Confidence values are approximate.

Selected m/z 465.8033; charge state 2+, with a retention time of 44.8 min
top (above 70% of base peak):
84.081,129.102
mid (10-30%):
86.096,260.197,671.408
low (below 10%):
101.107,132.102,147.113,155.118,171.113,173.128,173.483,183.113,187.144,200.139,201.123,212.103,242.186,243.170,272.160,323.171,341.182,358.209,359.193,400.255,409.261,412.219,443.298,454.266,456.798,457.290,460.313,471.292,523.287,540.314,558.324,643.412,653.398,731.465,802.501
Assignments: 84.081 is immonium K-NH3 | 86.096 is immonium L/I | 101.107 is a1 | 132.102 is y1 | 183.113 is b2-NH3 | 200.139 is b2 | 242.186 is y2-H2O | 243.170 is y2-NH3 | 260.197 is y2 | 272.160 is SAI internal | 341.182 is b4-NH3 | 358.209 is b4 | 359.193 is SAIS internal | 400.255 is b8++ | 443.298 is a5 | 454.266 is b5-NH3 | 456.798 is precursor-H2O++ | 457.290 is precursor-NH3++ | 460.313 is y4 | 471.292 is b5 | 540.314 is b6-H2O | 558.324 is b6 | 643.412 is a7 | 653.398 is b7-H2O | 671.408 is b7 | 731.465 is y7 | 802.501 is y8
Proposed sequence: KASAISIKL - 99%
Modified residues: none
Elemental formula: C42H79N11O12
Monoisotopic mass: 929.5910 Da
Precursor error: +1.2 ppm
Matched intensity: 63%
Cleavages seen: 7 of 8
Order not shown by the fragments: S3-A4

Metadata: The analysed material came from Homo sapiens. Experimental condition: run type: fraction series; strain: SK-N-MC expressing HLA-A*02:01; material: cells; health: Ewing sarcoma; treatment: interferon gamma; dose: 100 IU/mL; time: 24 h; extract: HLA class I peptides (bb7.2 immunoprecipitation); fraction: 10. The peptides went into the measurement without being digested by a protease. Instrument: Orbitrap Fusion, HCD.